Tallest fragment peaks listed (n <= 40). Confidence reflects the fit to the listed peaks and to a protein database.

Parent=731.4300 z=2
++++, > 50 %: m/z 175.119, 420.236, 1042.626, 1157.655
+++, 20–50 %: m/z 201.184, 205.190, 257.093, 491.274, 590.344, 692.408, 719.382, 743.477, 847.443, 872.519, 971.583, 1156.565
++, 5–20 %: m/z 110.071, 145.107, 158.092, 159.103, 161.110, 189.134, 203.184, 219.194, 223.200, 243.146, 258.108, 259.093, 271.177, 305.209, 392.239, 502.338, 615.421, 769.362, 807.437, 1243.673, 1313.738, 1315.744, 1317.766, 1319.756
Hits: {"[iTRAQ8plex]-DAVEQLTLLR": "99%"}
PTMs: an iTRAQ 8-plex tag on the N-terminus; Elemental formula: C57[13C]7H112N17[15N]O20; Calculated mass: 1460.8505 Da; Error: -3.5 ppm; Matched intensity: 57%; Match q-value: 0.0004; Protein's organism: Phaeodactylum tricornutum; Measured neutral mass: 1460.845 Da
Identified fragments: 158.092 (y(1)-NH3); 175.119 (y(1)); 258.108 (internal EQ); 271.177 (y(2)-NH3); 392.239 (a(1)); 420.236 (b(1)); 491.274 (b(2)); 502.338 (y(4)); 590.344 (b(3)); 615.421 (y(5)); 719.382 (b(4)); 743.477 (y(6)); 847.443 (b(5)); 872.519 (y(7)); 971.583 (y(8)); 1042.626 (y(9)); 1157.655 (b(8)-NH3)

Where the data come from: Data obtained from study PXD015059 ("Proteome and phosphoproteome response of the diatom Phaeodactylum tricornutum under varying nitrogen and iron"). Species of origin: Phaeodactylum tricornutum. Conditions of this sample: material: cells. The protease here was trypsin. The experiment used LTQ Orbitrap Velos as its mass spectrometer.